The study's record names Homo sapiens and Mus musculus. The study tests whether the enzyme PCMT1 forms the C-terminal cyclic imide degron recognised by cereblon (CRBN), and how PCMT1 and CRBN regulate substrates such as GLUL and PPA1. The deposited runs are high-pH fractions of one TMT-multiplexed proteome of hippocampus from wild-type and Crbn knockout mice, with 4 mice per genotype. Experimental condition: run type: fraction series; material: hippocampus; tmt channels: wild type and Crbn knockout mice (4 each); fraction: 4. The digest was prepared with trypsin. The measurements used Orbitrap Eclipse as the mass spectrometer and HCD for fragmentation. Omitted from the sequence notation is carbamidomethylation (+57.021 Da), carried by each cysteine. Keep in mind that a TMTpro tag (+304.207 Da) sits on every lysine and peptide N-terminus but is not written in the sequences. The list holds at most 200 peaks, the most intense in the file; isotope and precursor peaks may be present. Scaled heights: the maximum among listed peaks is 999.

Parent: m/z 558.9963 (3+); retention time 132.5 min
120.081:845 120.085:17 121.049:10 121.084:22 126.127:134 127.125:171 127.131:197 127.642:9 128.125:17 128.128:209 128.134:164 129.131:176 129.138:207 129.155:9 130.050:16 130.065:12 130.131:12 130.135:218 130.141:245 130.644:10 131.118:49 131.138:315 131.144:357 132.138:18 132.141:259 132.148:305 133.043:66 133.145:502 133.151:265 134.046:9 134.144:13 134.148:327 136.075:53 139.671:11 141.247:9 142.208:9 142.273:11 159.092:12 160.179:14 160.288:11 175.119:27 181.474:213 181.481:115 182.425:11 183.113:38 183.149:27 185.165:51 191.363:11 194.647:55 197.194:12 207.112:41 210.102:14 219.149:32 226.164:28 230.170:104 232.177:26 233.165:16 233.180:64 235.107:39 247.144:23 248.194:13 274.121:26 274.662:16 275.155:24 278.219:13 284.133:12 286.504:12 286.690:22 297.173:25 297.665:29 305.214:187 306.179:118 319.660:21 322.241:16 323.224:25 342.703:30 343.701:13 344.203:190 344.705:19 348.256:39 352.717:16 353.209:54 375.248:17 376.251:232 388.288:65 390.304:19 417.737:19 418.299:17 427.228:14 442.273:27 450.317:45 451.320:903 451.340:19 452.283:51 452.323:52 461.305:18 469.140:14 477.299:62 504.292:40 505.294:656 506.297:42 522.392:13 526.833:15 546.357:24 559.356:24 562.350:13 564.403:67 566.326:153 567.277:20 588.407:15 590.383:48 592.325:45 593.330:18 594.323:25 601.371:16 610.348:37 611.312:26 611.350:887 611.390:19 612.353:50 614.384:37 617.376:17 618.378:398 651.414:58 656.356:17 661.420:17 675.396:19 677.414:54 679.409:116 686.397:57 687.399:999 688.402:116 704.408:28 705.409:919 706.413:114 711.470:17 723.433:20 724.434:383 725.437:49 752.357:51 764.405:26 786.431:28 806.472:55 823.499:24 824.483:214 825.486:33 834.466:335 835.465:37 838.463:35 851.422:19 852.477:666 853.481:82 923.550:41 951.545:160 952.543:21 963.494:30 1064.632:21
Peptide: AEISFVLCK
Confidence: confident
Mods: only the fixed ones
Chemical formula: C64[13C]14H129N13[15N]4O20S
Calculated mass: 1673.9672 Da
Bonds covered: 8 of 8
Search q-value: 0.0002
Neutral mass: 1673.967 Da
Stretches of unproven order: none
Fragment ions: [(687.399, "b4-H2O"), (705.409, "b4"), (451.320, "y1"), (611.350, "y2"), (120.081, "imm. F"), (852.477, "b5"), (505.294, "b2"), (133.145, "reporter ion"), (618.378, "b3"), (724.434, "y3"), (131.144, "reporter ion"), (834.466, "b5-H2O"), (134.148, "reporter ion"), (131.138, "reporter ion"), (132.148, "reporter ion"), (133.151, "reporter ion"), (132.141, "reporter ion"), (130.141, "reporter ion"), (376.251, "b1"), (130.135, "reporter ion"), (824.483, "a5"), (128.128, "reporter ion"), (129.138, "reporter ion"), (127.131, "reporter ion"), (305.214, "cleaved tag"), (129.131, "reporter ion"), (127.125, "reporter ion"), (128.134, "reporter ion"), (951.545, "b6"), (126.127, "reporter ion"), (306.179, "y2^2"), (688.402, "b4-H2O M+1"), (706.413, "b4 M+1"), (853.481, "b5 M+1"), (133.043, "imm. C(cam)"), (477.299, "a2"), (806.472, "y4-NH3"), (353.209, "y6^3"), (677.414, "a4"), (452.323, "y1 M+1"), (612.353, "y2 M+1"), (725.437, "y3 M+1"), (590.383, "a3"), (506.297, "b2 M+1"), (923.550, "a6"), (207.112, "SF-CO internal"), (235.107, "SF internal"), (348.256, "a1"), (835.465, "b5-H2O M+1"), (825.486, "a5 M+1"), (219.149, "FV-CO internal"), (297.665, "y2-NH3^2"), (226.164, "y1^2"), (274.121, "LC internal"), (594.323, "y2-NH3"), (823.499, "y4"), (247.144, "FV internal"), (121.084, "imm. F M+1"), (952.543, "b6 M+1"), (1064.632, "b7"), (132.138, "reporter ion"), (128.125, "reporter ion"), (134.144, "reporter ion"), (130.131, "reporter ion"), (134.046, "imm. C(cam) M+1")]